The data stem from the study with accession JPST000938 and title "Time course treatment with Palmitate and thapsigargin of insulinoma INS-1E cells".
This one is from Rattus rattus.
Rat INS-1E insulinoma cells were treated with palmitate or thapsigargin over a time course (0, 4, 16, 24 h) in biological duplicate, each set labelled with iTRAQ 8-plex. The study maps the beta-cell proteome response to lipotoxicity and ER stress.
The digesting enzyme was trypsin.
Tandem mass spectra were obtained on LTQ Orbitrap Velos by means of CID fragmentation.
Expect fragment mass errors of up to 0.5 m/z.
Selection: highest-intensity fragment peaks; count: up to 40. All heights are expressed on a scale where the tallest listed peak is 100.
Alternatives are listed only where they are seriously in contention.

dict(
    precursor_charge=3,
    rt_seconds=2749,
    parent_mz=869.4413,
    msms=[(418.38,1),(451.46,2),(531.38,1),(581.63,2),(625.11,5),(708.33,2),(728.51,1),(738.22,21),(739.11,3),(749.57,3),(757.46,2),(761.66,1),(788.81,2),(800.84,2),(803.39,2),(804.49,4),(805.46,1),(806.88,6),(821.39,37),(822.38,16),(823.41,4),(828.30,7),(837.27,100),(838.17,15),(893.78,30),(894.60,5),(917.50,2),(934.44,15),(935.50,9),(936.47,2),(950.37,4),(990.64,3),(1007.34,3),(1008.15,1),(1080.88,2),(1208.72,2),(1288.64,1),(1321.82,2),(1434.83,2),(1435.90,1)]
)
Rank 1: [Acetyl]-M[Oxidation]QEM[Oxidation]NLLPTPESPVTRQEK[iTRAQ8plex]
Certainty: 0.99
Modified residues: acetylation on the N-terminus, oxidation on M1, oxidation on M4 and an iTRAQ 8-plex tag on K19; Precursor mass error: -0.5 ppm; Cleavages seen: 8 of 18; Source protein: Proteasome 26S subunit, ATPase 3 (Psmc3, A0A8I5ZUG8); Precursor neutral mass: 2605.302 Da; Residues whose order the peaks leave open: M1-E3, N5-L6, P8-T9, P10-E11, P13-E18
Fragment ions: 451.46 (y1); 581.63 (y7²⁺); 625.11 (y8²⁺); 738.22 (y10²⁺); 804.49 (b6-NH3); 805.46 (b6-NH3 iso1); 821.39 (b6 or b14²⁺); 837.27 (y12²⁺); 893.78 (y13²⁺); 934.44 (b7); 935.50 (b7 iso1); 1007.34 (y15²⁺); 1080.88 (y16²⁺)